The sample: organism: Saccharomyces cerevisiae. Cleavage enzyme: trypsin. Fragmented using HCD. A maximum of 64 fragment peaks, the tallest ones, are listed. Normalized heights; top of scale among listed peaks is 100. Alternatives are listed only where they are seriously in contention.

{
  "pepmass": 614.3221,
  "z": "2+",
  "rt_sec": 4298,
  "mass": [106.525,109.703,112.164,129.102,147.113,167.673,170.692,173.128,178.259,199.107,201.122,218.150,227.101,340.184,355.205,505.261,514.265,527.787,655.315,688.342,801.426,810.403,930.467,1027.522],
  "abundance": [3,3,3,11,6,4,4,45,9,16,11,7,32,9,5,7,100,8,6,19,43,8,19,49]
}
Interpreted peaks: 147.113 [y1], 218.150 [y2], 355.205 [y3], 688.342 [y6], 801.426 [y7], 930.467 [y8], 1027.522 [y9], 514.265 [y9++], 201.122 [b2], 129.102 [y1-H2O], 505.261 [y9-H2O++], 173.128 [a2], 199.107 [internal PE-CO], 227.101 [internal PE], 340.184 [internal PEL]
Ranked matches:
1) TVPELGEFHAK	firm
Mods: none
Molecular formula: C56H86N14O17
Error: +0.1 ppm
Explained intensity: 88%
Bond coverage: 7 of 10
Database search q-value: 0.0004
Observed mass: 1226.630 Da
Order not shown by the fragments: T1-V2, G6-F8